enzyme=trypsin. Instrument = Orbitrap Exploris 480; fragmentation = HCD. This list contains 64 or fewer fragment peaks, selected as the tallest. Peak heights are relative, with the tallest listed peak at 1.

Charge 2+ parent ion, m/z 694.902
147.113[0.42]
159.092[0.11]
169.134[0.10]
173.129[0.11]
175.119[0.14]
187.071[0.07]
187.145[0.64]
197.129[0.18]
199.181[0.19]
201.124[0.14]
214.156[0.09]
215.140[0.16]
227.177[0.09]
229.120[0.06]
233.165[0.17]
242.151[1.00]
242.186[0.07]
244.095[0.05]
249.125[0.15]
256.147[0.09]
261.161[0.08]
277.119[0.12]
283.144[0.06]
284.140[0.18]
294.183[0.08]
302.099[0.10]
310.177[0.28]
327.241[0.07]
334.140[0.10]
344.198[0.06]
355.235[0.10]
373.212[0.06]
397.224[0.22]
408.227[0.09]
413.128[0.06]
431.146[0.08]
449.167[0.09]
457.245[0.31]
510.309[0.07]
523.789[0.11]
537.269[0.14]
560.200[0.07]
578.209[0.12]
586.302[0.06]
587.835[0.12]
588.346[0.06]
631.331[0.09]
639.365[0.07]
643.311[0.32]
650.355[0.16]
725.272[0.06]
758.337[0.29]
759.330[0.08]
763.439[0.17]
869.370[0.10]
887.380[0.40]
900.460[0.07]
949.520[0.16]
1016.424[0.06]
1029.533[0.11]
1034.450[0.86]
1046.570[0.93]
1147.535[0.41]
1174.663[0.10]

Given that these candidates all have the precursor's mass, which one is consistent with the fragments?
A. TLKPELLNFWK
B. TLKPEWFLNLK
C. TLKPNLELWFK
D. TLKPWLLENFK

TLKPWLLENFK (D). Ion types: b and y; matched: 7 for A, 7 for B, 8 for C and 12 for D.

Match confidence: high, 99%
Assigned peaks: 147.113: y1, 159.092: Imm-W, 187.145: a2, 197.129: b2-H2O, 215.140: b2, 294.183: y2, 397.224: int(PWL), 408.227: y3, 510.309: int(PWLL), 523.789: y8^2+, 537.269: y4, 587.835: y9^2+, 650.355: y5, 763.439: y6, 949.520: y7, 1046.570: y8, 1174.663: y9
Likely also present: GAILFEDGEFYK, 2+, precursor 694.84. Ions: 242.151: b3, 310.177: y2, 355.235: b4, 457.245: y3, 643.311: y5, 758.337: y6, 887.380: y7, 1034.450: y8, 1147.535: y9